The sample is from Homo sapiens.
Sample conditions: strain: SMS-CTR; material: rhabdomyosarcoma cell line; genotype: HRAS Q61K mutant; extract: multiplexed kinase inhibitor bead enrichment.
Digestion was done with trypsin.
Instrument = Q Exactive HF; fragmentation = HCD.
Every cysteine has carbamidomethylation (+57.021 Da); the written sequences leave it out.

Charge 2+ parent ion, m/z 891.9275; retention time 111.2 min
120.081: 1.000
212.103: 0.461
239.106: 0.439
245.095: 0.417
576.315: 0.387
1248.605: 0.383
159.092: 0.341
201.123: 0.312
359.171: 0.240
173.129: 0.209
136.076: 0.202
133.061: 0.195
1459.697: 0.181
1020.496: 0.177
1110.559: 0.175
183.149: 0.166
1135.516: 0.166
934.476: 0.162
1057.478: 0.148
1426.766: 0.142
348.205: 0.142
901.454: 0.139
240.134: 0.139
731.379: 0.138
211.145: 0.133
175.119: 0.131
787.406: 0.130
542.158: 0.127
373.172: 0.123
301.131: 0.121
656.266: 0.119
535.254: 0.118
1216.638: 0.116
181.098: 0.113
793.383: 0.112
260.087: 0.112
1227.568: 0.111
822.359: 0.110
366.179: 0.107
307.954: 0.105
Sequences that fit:
- LSGDWNPLHIDPNFAS (prob. 90%)
Molecular formula: C81H115N21O25; Precursor error: +1.8 ppm; Explained intensity: 51%; Bonds covered: 6 of 15; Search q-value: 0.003; Protein: Peroxisomal multifunctional enzyme type 2 (HSD17B4, P51659); Location: 507-522; Species: Homo sapiens; Neutral mass: 1781.840 Da; Stretches of unproven order: L1-S2, G3-D4, W5-N6, P7-H9, I10-D11, P12-N13, F14-S16
Peak identities: y5 535.254, y10 1110.559, b2 201.123, b4 373.172, b9 1020.496, b11 1248.605, b13 1459.697, b3-H2O 240.134, b6-NH3 656.266, a2 173.129, internal-SGD 260.087, internal-PLH 348.205, internal-PNF 359.171, internal-HID 366.179, internal-PLHID 576.315, imm. F 120.081, imm. W 159.092